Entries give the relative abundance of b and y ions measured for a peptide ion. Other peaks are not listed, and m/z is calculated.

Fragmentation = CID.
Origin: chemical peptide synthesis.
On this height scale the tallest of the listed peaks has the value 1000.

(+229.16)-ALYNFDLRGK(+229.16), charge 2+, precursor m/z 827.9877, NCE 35
702.482;1000 = y4
953.493;890 = b6
376.276;150 = y1
414.291;90 = b2
691.398;90 = b4
577.355;80 = b3
1241.684;80 = y8
301.207;70 = b1
433.297;70 = y2
817.509;70 = y5
1078.621;70 = y7
621.346;50 = y8++
1354.768;50 = y9
677.888;40 = y9++
838.466;40 = b5
964.578;40 = y6
1066.577;40 = b7
539.814;30 = y7++
589.398;30 = y3
611.843;30 = b8++
1222.678;30 = b8
1279.700;30 = b9
640.353;20 = b9++
482.793;10 = y6++

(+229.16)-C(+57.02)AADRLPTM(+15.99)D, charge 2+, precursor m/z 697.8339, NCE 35
647.302;1000 = b4
631.315;667 = b9++
748.366;667 = y6
479.181;333 = y4
390.201;167 = b1
916.487;167 = b6
1005.467;167 = y9

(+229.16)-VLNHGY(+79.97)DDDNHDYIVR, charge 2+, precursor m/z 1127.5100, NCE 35
916.464;1000 = y7
550.335;820 = y4
1031.490;730 = y8
1338.557;640 = b9
1223.530;570 = b8
1108.503;510 = b7
1146.517;470 = y9
1704.685;370 = b12
693.424;230 = b4
665.362;210 = y5
1040.454;210 = b15++
556.366;190 = b3
1561.595;190 = y12
802.421;140 = y6
442.323;120 = b2
990.920;120 = b14++
963.394;90 = y15++
1698.654;90 = y13
1589.658;80 = b11
1261.544;70 = y10
1452.599;70 = b10
1812.697;70 = y14
934.378;60 = b13++
1925.781;60 = y15
993.476;50 = b6
1980.833;50 = b14
750.446;40 = b5
795.333;40 = b11++
906.852;40 = y14++
1867.749;40 = b13
329.239;30 = b1
387.271;30 = y3
631.276;30 = y10++
781.301;30 = y12++
849.831;30 = y13++
573.762;20 = y9++
1504.574;20 = y11
669.782;10 = b9++
726.803;10 = b10++
752.791;10 = y11++
852.846;10 = b12++

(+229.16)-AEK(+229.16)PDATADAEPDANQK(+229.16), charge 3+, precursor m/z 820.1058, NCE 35
500.297;1000 = b5++
679.372;870 = b9++
779.412;860 = b11++
901.494;630 = y6
885.452;310 = b13++
689.414;280 = y4
714.890;250 = b10++
1101.574;240 = y8
1459.723;200 = y12
451.251;150 = y6++
621.858;80 = b8++
1557.816;80 = b11
586.340;70 = b7++
618.377;60 = y3
1030.537;60 = y7
376.276;50 = y1
787.508;50 = b3
884.561;50 = b4
394.258;40 = b3++
430.250;40 = b2
504.334;40 = y2
804.441;40 = y5
920.970;40 = b14++
1216.601;40 = y9
442.784;30 = b4++
535.816;30 = b6++
977.992;30 = b15++
999.588;30 = b5
1015.034;30 = y15++
1042.021;30 = b16++
1079.555;20 = y16++
1287.638;20 = y10
1357.736;20 = b9
1428.773;20 = b10
301.207;10 = b1
1070.625;10 = b6
1388.686;10 = y11
1671.802;10 = y14